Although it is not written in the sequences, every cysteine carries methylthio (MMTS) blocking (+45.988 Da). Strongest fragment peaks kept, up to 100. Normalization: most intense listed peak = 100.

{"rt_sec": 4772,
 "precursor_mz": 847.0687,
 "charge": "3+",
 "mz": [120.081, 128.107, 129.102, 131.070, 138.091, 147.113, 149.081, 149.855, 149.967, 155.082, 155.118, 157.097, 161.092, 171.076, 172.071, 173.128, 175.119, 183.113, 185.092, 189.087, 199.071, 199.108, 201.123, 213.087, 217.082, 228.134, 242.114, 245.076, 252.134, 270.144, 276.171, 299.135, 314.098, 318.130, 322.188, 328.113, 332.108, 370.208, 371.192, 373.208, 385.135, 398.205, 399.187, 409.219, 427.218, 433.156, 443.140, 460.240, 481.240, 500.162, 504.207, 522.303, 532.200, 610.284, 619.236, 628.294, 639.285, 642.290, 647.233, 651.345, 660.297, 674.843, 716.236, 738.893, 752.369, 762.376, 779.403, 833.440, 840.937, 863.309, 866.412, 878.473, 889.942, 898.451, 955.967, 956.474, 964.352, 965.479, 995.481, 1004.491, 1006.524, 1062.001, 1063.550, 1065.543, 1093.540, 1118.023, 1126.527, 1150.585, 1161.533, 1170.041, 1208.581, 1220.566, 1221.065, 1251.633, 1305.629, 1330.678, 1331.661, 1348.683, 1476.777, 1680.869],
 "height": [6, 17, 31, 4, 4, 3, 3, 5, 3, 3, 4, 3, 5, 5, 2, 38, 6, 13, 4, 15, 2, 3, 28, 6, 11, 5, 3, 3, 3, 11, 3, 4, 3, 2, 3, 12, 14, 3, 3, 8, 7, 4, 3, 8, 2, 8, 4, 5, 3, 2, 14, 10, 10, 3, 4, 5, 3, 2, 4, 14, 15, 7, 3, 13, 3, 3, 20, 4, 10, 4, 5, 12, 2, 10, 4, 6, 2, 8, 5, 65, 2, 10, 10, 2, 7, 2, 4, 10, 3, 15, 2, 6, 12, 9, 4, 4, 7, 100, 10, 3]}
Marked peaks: y1 = 175.12 | y2 = 322.19 | y3 = 409.22 | y4 = 522.30 | y5 = 651.35 | y6 = 779.40 | y7 = 878.47 | y8 = 1006.52 | y9 = 1063.55 | y10 = 1150.59 | y11 = 1251.63 | y12 = 1348.68 | y12 2+ = 674.84 | y13 = 1476.78 | y13 2+ = 738.89 | y15 = 1680.87 | y15 2+ = 840.94 | y16 2+ = 898.45 | y17 2+ = 955.97 | y18 2+ = 1004.49 | y19 2+ = 1062.00 | y20 2+ = 1126.53 | y21 2+ = 1170.04 | y22 2+ = 1220.57 | b2 = 201.12 | y6-NH3 = 762.38 | y12-H2O = 1330.68 | y12-NH3 = 1331.66 | y16-NH3 2+ = 889.94 | y18-H2O 2+ = 995.48 | y21-NH3 2+ = 1161.53 | b2-H2O = 183.11 | b3-H2O = 270.14 | b4-H2O = 399.19 | a2 = 173.13 | int(TS-CO) = 161.09 | int(TS-H2O) = 171.08 | int(DP-CO) = 185.09 | int(TS) = 189.09 | int(SE-H2O) = 199.07 | int(PT) = 199.11 | int(DP) = 213.09 | int(SE) = 217.08 | int(QV) = 228.13 | int(ED) = 245.08 | int(FK) = 276.17 | int(SED-H2O) = 314.10 | int(TSE) = 318.13 | int(DPD) = 328.11 | int(SED) = 332.11 | int(QEL) = 371.19 | int(PDDG) = 385.14 | int(TSED) = 433.16 | int(DPDD) = 443.14 | int(PDDGF) = 532.20 | int(PDDGFK) = 660.30 | imm F = 120.08 | y17 2+ M+1 = 956.47 | y22 2+ M+1 = 1221.07
Top hit: VTSEDPDDGFKPTSGQVQELSFR
Confidence: very strong
Calculated monoisotopic mass: 2538.1874 Da
Error: -1.2 ppm
Explained intensity: 76%
Cleavages seen: 21 of 22
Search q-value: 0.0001
Precursor neutral mass: 2538.184 Da
Stretches of unproven order: G9-F10

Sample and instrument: The sample was prepared from Marchantia polymorpha. The digest was prepared with trypsin. Tandem mass spectra were obtained on Orbitrap Exploris 480 by means of HCD fragmentation.